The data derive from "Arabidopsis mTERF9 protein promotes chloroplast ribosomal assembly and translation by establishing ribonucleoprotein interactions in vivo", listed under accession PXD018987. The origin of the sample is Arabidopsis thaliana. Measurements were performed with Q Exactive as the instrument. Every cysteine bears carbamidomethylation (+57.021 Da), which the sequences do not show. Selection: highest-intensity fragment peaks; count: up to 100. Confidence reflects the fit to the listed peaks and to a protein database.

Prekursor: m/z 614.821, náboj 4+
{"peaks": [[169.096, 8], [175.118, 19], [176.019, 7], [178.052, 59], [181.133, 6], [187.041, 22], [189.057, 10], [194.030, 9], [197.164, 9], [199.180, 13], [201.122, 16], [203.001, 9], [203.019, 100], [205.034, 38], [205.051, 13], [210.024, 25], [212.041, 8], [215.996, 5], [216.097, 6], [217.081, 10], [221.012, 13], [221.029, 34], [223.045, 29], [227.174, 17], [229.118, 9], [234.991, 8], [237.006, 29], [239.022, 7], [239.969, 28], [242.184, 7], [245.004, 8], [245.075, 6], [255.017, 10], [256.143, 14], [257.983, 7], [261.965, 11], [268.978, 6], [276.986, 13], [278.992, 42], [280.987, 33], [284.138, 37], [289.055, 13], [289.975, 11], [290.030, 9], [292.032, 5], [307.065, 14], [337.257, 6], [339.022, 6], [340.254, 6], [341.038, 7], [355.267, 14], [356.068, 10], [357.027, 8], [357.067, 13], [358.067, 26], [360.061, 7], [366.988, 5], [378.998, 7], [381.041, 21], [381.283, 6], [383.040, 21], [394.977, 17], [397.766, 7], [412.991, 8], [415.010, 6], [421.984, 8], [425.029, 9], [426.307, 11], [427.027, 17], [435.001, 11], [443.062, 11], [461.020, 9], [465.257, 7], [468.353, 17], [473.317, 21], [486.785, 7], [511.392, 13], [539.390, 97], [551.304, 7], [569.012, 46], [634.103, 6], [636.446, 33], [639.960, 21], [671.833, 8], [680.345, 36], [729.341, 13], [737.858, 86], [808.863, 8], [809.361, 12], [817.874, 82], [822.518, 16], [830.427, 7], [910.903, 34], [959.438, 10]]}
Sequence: KLILAPWCDEEEVERDVKAR
Estimated probability: 0.99
Modified residues: only the fixed ones
Formula: C107H174N30O34S
Explained intensity: 34%
Backbone bonds with an ion: 12 of 19
Protein: Proline--tRNA ligase, cytoplasmic (At3g62120, Q9M1R2)
Protein's organism: Arabidopsis thaliana
Order taken from the database: K1-L2, V13-D16, V17-A19
Identified fragments:
175.118 → y1
473.317 → y4
486.785 → y8++
551.304 → y9++
680.345 → y11++
737.858 → y12++
817.874 → y13++
910.903 → y14++
959.438 → y15++
639.960 → y15+++
242.184 → b2
355.267 → b3
468.353 → b4
539.390 → b5
636.446 → b6
822.518 → b7
671.833 → y11-NH3++
729.341 → y12-NH3++
808.863 → y13-H2O++
809.361 → y13-NH3++
337.257 → b3-H2O
511.392 → a5
340.254 → internal-LIL